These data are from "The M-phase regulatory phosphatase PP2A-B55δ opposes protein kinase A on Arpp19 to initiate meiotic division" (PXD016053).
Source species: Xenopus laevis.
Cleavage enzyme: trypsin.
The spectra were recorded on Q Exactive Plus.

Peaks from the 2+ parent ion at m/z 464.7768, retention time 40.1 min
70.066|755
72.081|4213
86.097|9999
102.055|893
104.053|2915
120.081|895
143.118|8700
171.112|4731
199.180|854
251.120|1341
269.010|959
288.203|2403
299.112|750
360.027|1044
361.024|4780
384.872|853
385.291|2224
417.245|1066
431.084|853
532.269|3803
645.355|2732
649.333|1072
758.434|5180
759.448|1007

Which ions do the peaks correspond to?
immonium V: 72.081
immonium L/I: 86.097
immonium E: 102.055
a2: 143.118
b2: 171.112
y2: 288.203
y3: 417.245
y4: 532.269
y5: 645.355
y6: 758.434

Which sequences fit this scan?
AVLIDELR
Reliability: almost certain

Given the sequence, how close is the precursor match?
Theoretical m/z 464.7767; mass error +0.1 ppm.